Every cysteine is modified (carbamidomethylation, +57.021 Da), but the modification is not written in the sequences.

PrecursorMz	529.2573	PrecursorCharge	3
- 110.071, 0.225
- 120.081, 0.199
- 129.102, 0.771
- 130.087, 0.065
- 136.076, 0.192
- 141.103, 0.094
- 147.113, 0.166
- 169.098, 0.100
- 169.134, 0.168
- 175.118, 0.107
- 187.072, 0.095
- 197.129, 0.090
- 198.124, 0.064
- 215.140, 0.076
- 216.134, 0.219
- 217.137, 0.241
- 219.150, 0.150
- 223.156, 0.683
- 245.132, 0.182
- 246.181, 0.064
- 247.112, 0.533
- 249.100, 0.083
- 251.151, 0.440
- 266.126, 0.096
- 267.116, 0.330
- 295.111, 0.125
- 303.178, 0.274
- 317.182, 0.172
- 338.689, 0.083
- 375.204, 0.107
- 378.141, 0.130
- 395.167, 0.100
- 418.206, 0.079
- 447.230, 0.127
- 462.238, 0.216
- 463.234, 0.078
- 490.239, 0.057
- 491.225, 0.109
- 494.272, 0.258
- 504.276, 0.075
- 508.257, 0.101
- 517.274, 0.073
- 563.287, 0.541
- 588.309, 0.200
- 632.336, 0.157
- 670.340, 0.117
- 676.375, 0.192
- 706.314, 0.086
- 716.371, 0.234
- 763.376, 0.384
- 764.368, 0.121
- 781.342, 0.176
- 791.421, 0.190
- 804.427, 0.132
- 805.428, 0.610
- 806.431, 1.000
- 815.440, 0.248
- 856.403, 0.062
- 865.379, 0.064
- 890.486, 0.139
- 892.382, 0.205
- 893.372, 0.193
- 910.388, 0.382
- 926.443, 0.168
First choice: QHEITDGEITSKPM, confident
Modified residues: none; Chemical formula: C66H108N18O25S; Explained intensity: 34%; Backbone bonds with an ion: 9 of 13; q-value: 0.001; Protein match: Sarcalumenin (Srl, Q7TQ48); Taxon: Mus musculus; Measured neutral mass: 1584.750 Da; Termini: one end was not made by the enzyme; Order taken from the database: Q1-H2, T5-G7, P13-M14
Assignments:
- 110.071, 0.225 (immonium H)
- 120.081, 0.199 (none)
- 129.102, 0.771 (none)
- 130.087, 0.065 (none)
- 136.076, 0.192 (none)
- 141.103, 0.094 (none)
- 147.113, 0.166 (none)
- 169.098, 0.100 (none)
- 169.134, 0.168 (none)
- 175.118, 0.107 (none)
- 187.072, 0.095 (none)
- 197.129, 0.090 (none)
- 198.124, 0.064 (none)
- 215.140, 0.076 (none)
- 216.134, 0.219 (none)
- 217.137, 0.241 (none)
- 219.150, 0.150 (none)
- 223.156, 0.683 (none)
- 245.132, 0.182 (none)
- 246.181, 0.064 (none)
- 247.112, 0.533 (y2)
- 249.100, 0.083 (b2-NH3)
- 251.151, 0.440 (none)
- 266.126, 0.096 (b2)
- 267.116, 0.330 (none)
- 295.111, 0.125 (none)
- 303.178, 0.274 (none)
- 317.182, 0.172 (internal-TSK)
- 338.689, 0.083 (y6^2)
- 375.204, 0.107 (y3)
- 378.141, 0.130 (b3-NH3)
- 395.167, 0.100 (b3)
- 418.206, 0.079 (none)
- 447.230, 0.127 (none)
- 462.238, 0.216 (y4)
- 463.234, 0.078 (none)
- 490.239, 0.057 (b4-H2O)
- 491.225, 0.109 (b4-NH3)
- 494.272, 0.258 (none)
- 504.276, 0.075 (none)
- 508.257, 0.101 (b4)
- 517.274, 0.073 (none)
- 563.287, 0.541 (y5)
- 588.309, 0.200 (none)
- 632.336, 0.157 (none)
- 670.340, 0.117 (b12^2)
- 676.375, 0.192 (y6)
- 706.314, 0.086 (b6-H2O)
- 716.371, 0.234 (none)
- 763.376, 0.384 (none)
- 764.368, 0.121 (none)
- 781.342, 0.176 (b7)
- 791.421, 0.190 (none)
- 804.427, 0.132 (none)
- 805.428, 0.610 (y7)
- 806.431, 1.000 (none)
- 815.440, 0.248 (none)
- 856.403, 0.062 (none)
- 865.379, 0.064 (none)
- 890.486, 0.139 (none)
- 892.382, 0.205 (b8-H2O)
- 893.372, 0.193 (b8-NH3)
- 910.388, 0.382 (b8)
- 926.443, 0.168 (none)

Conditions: The sample is from Mus musculus. Recorded for this sample: material: primary myoblasts; genotype: floxed control (Tnf flox); time: 2 days differentiation; extract: nuclear protein fraction. The digestion used trypsin. MS2 spectra: HCD, acquired on Orbitrap Exploris 480.